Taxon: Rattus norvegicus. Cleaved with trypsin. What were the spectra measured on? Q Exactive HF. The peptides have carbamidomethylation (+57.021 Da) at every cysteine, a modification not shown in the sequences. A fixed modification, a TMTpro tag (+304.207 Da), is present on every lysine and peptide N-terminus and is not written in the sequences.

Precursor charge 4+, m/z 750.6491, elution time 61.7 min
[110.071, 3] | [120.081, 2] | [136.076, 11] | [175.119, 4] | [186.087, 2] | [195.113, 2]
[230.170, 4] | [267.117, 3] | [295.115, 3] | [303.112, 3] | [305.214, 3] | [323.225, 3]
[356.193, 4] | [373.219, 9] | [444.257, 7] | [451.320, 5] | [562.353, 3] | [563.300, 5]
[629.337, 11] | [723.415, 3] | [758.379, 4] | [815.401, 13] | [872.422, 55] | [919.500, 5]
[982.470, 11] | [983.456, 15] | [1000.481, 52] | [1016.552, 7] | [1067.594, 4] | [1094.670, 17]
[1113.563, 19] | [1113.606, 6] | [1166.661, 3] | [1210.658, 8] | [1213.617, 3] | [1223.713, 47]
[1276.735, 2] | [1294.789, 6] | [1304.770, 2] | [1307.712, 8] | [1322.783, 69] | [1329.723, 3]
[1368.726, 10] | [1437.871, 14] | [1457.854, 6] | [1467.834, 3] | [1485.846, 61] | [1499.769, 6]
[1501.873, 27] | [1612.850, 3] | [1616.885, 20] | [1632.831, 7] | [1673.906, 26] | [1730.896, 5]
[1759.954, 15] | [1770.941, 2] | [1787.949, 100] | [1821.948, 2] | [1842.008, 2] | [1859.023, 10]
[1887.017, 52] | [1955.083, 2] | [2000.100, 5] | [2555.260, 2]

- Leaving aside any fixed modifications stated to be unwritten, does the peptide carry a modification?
  None to report.

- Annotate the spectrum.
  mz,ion
175.119,y1
373.219,y3
444.257,y4
629.337,y6
758.379,y7
815.401,y8
872.422,y9
1000.481,y10
1113.563,y11
563.300,b2
1094.670,b4
1223.713,b5
1322.783,b6
1485.846,b7
1616.885,b8
1673.906,b9
1787.949,b10
1887.017,b11
2000.100,b12
356.193,y3-NH3
982.470,y10-H2O
983.456,y10-NH3
1304.770,b6-H2O
1467.834,b7-H2O
1294.789,a6
1457.854,a7
1759.954,a10
1859.023,a11
186.087,QG internal
303.112,MGN internal
562.353,KE internal
136.076,immonium Y
305.214,intact tag

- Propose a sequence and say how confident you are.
  EEVKEVYMGNVIQGGEGQAPTR (confidence 0.99)

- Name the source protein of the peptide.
  Acetyl-CoA acetyltransferase, mitochondrial (Acat1, P17764), residues 81 to 102.

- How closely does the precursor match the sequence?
  The error is -0.2 ppm, given a calculated m/z of 750.6493.

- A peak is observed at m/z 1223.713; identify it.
  The ion b5 gives the peak at m/z 1223.713; it corresponds to the first 5 residues (EEVKE), charge 1+.

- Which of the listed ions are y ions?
  y1, y3, y4, y6, y7, y8, y9, y10 and y11.